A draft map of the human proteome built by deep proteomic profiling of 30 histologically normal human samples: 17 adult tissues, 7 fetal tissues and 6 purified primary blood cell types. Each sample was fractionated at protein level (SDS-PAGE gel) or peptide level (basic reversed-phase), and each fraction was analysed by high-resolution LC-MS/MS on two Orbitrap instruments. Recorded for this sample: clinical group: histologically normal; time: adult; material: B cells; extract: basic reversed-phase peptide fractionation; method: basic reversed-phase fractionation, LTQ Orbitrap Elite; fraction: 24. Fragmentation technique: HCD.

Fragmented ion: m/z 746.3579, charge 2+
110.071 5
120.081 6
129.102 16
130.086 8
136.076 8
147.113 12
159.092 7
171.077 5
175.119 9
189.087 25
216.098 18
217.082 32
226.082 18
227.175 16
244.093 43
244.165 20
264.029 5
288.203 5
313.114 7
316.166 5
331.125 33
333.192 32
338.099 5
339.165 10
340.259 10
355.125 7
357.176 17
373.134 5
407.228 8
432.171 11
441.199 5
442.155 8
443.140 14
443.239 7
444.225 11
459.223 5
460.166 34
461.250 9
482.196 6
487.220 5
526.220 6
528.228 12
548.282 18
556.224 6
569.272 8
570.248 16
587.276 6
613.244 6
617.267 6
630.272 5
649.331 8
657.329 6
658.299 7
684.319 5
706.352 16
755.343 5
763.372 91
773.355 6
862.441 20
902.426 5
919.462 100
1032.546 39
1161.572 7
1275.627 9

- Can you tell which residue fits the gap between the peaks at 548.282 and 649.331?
  The gap equals 101.049 and corresponds to threonine (T), which has a residue mass of 101.048.

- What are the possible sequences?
  SENELGVGGTSQWK (0.99)

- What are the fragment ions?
  y_1+ +K = 147.113; y_2+ +W = 333.192; y_3+ +Q = 461.250; y_4+ +S = 548.282; y_5+ +T = 649.331; y_6+ +G = 706.352; y_7+ +G = 763.372; y_8+ +V = 862.441; y_9+ +G = 919.462; y_10+ +L = 1032.546; y_12+ +NE = 1275.627; b_2+ +SE = 217.082; b_3+ +N = 331.125; b_4+ +E = 460.166; b_6+ +LG = 630.272; y_1-H2O+ = 129.102; y_1-NH3+ = 130.086; y_2-NH3+ = 316.166; y_3-H2O+ = 443.239; y_3-NH3+ = 444.225; b_3-H2O+ = 313.114; b_4-H2O+ = 442.155; b_4-NH3+ = 443.140; b_5-NH3+ = 556.224; b_6-NH3+ = 613.244; a_2+ = 189.087; a_4+ = 432.171; internal SQ = 216.098; internal EN-H2O = 226.082; internal EN = 244.093; internal NEL-H2O = 339.165; internal ENE-H2O = 355.125; internal NEL = 357.176; internal ENE = 373.134; Imm-W = 159.092

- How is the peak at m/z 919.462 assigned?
  It is y_9+ at m/z 919.462: the last 9 residues (GVGGTSQWK), charge 1+.